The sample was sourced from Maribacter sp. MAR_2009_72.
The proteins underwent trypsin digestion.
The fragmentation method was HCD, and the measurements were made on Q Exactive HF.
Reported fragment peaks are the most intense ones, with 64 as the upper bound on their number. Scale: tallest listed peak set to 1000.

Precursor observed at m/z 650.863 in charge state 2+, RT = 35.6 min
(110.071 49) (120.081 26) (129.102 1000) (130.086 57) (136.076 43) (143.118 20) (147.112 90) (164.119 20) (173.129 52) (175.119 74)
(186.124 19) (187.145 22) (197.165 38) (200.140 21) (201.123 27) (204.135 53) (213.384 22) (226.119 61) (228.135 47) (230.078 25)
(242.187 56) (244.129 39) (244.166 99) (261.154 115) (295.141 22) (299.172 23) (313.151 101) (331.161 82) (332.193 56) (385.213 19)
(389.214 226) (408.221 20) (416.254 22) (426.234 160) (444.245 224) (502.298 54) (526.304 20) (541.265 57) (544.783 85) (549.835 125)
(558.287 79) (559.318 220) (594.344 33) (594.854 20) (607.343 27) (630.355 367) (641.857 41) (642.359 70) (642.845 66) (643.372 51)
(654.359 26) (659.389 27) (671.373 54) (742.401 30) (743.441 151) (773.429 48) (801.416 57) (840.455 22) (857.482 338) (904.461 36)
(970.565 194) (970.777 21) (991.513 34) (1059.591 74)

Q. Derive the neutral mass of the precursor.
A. Result 1299.711 Da; calc: (m/z − 1.00728) × 2.

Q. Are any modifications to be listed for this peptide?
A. No reportable modification.

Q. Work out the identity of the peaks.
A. 175.119 [y1] | 389.214 [y3] | 630.355 [y5] | 743.441 [y6] | 857.482 [y7] | 544.783 [y10²⁺] | 444.245 [b5] | 558.287 [b6] | 671.373 [b7] | 840.455 [y7-NH3] | 426.234 [b5-H2O] | 541.265 [b6-NH3] | 643.372 [a7] | 641.857 [precursor-H2O²⁺]

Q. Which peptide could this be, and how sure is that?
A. VISSGNLLQVDR - probable

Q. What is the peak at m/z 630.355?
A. At m/z 630.355: y5, corresponding to the last 5 residues (LQVDR), charge 1+.